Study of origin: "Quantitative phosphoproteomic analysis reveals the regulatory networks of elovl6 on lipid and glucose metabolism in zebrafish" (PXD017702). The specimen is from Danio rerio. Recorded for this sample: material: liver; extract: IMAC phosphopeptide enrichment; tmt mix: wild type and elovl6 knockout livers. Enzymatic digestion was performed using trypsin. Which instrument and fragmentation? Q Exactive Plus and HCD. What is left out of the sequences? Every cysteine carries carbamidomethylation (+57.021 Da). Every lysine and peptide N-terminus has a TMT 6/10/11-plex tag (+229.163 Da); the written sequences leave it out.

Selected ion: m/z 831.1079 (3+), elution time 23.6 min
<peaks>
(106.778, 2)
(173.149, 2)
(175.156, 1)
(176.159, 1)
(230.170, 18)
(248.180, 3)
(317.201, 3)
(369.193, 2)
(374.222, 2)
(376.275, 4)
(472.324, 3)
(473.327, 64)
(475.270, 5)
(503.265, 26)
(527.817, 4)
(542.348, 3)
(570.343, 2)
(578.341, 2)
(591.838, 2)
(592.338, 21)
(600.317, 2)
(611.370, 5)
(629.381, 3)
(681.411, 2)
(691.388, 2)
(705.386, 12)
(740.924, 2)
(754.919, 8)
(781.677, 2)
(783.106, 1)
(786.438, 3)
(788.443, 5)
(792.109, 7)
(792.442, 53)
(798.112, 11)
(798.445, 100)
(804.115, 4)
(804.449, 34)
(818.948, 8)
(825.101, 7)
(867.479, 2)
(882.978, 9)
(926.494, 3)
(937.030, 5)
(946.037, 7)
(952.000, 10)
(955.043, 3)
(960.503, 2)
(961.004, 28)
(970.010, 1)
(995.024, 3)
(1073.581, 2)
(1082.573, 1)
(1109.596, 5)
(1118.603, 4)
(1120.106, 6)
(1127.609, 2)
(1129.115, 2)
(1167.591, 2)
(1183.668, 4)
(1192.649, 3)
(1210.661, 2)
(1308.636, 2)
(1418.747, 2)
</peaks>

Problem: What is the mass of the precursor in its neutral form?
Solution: Applying (m/z − 1.00728) × 3 yields 2490.302 Da.

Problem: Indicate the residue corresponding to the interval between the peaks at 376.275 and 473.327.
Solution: Measured gap 97.052 versus residue mass 97.053: a match to proline (P).

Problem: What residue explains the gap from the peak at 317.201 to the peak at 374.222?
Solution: A residue mass of 57.021, that of glycine (G), matches the observed gap of 57.021.

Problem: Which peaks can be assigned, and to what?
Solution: tag ion at 230.17 | b1 at 317.20 | b2 at 374.22 | y1 at 376.28 | y2 at 473.33 | a3 at 475.27 | b3 at 503.27 | b6(2+) at 527.82 | y3-98 at 542.35 | b7(2+) at 592.34 | b4 at 600.32 | y4-98 at 629.38 | internal EPPK at 681.41 | b9(2+) at 705.39 | b10(2+) at 754.92 | parent-98(3+) at 798.45 | b11(2+) at 818.95 | parent-18(3+) at 825.10 | b12(2+) at 882.98 | b13(2+) at 926.49 | y13-98(2+) at 946.04 | b14-98(2+) at 961.00 | y13(2+) at 995.02 | b7 at 1183.67 | y9-98 at 1210.66 | y9 at 1308.64

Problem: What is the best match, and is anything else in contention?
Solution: SGEPPKEPEVQQSS[Phospho]PK, probability 0.98